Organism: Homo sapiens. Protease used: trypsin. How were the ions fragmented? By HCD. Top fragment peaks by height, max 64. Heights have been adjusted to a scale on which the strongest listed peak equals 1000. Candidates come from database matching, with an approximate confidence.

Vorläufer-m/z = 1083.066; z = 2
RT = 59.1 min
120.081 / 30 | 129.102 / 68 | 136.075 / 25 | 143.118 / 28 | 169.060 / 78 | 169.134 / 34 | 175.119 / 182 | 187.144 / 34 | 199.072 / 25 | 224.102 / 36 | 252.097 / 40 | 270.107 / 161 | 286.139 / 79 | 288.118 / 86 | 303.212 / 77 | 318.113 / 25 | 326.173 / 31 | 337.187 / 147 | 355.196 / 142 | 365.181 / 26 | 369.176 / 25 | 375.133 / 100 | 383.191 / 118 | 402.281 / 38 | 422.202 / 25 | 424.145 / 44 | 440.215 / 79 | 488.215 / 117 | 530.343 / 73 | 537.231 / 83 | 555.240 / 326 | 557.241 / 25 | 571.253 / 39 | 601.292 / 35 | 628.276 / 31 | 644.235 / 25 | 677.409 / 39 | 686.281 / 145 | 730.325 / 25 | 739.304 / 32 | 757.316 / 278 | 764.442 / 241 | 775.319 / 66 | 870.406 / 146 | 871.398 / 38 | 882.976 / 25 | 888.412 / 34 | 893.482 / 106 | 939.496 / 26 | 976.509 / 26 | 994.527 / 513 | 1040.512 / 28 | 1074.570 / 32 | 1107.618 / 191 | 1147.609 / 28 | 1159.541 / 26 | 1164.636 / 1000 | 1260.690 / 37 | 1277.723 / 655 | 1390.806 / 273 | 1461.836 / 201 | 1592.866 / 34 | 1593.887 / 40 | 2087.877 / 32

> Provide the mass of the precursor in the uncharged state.
Multiplying (m/z − 1.00728) by 2 gives a neutral mass of 2164.117 Da.

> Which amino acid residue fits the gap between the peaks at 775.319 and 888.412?
Difference 113.093, in line with leucine or isoleucine (L/I) (residue mass 113.084).

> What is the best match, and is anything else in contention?
EGTIGDMAILGITESFQVKR
Estimated probability: 99%
Alternatives: -

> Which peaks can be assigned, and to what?
120.081 is imm(F), 169.060 is b2-18, 175.119 is y1, 270.107 is b3-18, 286.139 is int IGD, 288.118 is b3, 303.212 is y2, 318.113 is int DMA, 375.133 is int GDMA, 383.191 is b4-18, 402.281 is y3, 440.215 is b5-18, 530.343 is y4, 555.240 is b6-18, 677.409 is y5, 686.281 is b7-18, 757.316 is b8-18, 764.442 is y6, 775.319 is b8, 870.406 is b9-18, 882.976 is y16(2+), 888.412 is b9, 893.482 is y7, 939.496 is y17(2+), 976.509 is y8-18, 994.527 is y8, 1040.512 is b11-18, 1074.570 is precursor-17(2+), 1107.618 is y9, 1147.609 is y10-17, 1164.636 is y10, 1260.690 is y11-17, 1277.723 is y11, 1390.806 is y12, 1461.836 is y13, 1592.866 is y14